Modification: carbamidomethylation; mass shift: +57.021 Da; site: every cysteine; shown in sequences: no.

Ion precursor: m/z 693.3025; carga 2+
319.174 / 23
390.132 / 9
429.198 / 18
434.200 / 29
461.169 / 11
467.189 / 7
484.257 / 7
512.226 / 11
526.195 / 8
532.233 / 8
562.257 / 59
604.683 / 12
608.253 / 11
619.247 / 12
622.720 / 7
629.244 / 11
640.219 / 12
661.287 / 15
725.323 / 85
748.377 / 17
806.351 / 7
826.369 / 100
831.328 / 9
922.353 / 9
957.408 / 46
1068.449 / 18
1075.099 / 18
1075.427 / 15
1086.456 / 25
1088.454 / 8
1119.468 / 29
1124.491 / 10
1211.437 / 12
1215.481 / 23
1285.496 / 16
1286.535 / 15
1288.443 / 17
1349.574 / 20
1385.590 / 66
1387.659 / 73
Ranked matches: {"VAEEMTYQN[Deamidated]GSR": "secure, 99%"}
PTMs: deamidation on N9; Formula: C56H88N16O23S; Calculated monoisotopic mass: 1384.5929 Da; Share of listed intensity explained: 51%; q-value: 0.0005; Source protein: Antitoxin component YwqK of the YwqJK toxin-antitoxin module (SAMN05444388_105132, A0A1M5NUL5); Taxon: Flavobacterium johnsoniae; Observed mass: 1384.590 Da; Order taken from the database: G10-R12
Peak labels: y3 319.174 | internal EEM 390.132 | b4 429.198 | y4 434.200 | internal AEEM 461.169 | y5 562.257 | y10^2 608.253 | b6 661.287 | y6 725.323 | y7 826.369 | y8 957.408 | y9-H2O 1068.449 | y9 1086.456 | y11 1286.535

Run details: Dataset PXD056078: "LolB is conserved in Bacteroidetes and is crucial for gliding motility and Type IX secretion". The sample material stems from Flavobacterium johnsoniae. Protease used: trypsin. The mass spectrometer used for acquisition was timsTOF Pro.